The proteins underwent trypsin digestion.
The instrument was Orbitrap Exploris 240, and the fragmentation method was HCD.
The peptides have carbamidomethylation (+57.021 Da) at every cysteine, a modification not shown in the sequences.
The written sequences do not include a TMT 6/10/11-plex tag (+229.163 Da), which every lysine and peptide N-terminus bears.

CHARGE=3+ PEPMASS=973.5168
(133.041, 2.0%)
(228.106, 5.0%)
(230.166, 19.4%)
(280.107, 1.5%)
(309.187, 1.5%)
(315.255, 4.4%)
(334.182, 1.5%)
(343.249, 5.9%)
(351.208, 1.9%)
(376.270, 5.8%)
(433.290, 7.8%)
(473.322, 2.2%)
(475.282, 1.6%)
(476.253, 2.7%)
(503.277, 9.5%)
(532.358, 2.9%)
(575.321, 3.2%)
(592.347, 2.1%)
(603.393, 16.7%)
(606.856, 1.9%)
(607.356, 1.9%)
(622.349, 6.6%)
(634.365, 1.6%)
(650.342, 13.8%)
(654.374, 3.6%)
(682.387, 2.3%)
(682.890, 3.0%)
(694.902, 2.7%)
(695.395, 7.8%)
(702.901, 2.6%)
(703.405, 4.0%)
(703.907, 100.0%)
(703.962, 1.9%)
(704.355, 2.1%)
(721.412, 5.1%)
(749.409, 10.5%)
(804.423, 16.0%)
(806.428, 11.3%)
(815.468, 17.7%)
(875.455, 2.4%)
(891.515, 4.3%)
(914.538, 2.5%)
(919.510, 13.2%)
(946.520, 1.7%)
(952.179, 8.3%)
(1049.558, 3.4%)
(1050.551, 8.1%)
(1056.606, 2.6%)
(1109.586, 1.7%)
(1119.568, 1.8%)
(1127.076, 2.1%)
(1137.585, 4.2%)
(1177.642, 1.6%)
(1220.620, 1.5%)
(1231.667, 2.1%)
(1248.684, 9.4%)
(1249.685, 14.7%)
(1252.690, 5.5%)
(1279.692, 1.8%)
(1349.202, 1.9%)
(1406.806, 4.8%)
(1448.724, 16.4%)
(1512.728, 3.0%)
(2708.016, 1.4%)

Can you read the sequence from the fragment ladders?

Precursor: m/z 973.5168; charge: 3+; neutral mass: 2917.529 Da.

Take water plus a proton (19.018) as the start and read the y series from the C-terminus:
y1 376.270: +357.252 = K(+229.16)
y2 433.290: +57.020 = G
y3 532.358: +99.068 = V
y4 603.393: +71.035 = A
y6 815.468: +212.075 = tentatively D + P, order unknown
y7 914.538: +99.070 = V
y9 1056.606: +142.068 = tentatively A + A
y ion 1406.806: +350.200 = residues not identified by this step
Mass difference, last y ion to MH+: 1511.73 = residues not identified by this step

The b ladder begins at 1.007 (a proton) and is read from the N-terminus:
b1 343.249: +342.242 = L/I with the terminal +229.16
b2 503.277: +160.028 = C(+57.02)
b3 650.342: +147.065 = F
b4 749.409: +99.067 = V
b5 806.428: +57.019 = G
b6 919.510: +113.082 = L/I
b7 1050.551: +131.041 = M
b8 1137.585: +87.034 = S
b ion 1512.728: +375.143 = residues not identified by this step

From these steps alone: LCFVGLMS(375.143 Da)(350.200 Da)(142.068 Da)V(212.075 Da)AVGK. L = Leu or Ile.

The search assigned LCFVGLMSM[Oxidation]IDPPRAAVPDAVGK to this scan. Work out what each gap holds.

375.143: M[Oxidation]ID, 375.146 by calculation
350.200: PPR, 350.207 by calculation
142.068: AA, 142.074 by calculation
212.075: PD, 212.080 by calculation
The peptide's calculated mass is 2917.563 Da.

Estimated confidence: 99%
Annotated peaks: 133.041 Imm-C(cam), 230.166 tag ion, 315.255 a1, 343.249 b1, 351.208 internal PPR, 376.270 y1, 433.290 y2, 475.282 a2, 503.277 b2, 532.358 y3, 592.347 internal PPRAAV, 603.393 y4, 606.856 y10++, 607.356 y10++ isotope, 622.349 a3, 650.342 b3, 694.902 y12-H2O++, 695.395 y12-NH3++, 703.907 y12++, 721.412 a4, 749.409 b4, 806.428 b5, 815.468 y6, 891.515 a6, 914.538 y7, 919.510 b6, 952.179 p-CH4SO+++, 1050.551 b7, 1056.606 y9, 1109.586 a8, 1119.568 b8-H2O, 1137.585 b8, 1220.620 b9-CH4SO, 1406.806 y12, 1448.724 b11-CH4SO, 1512.728 b11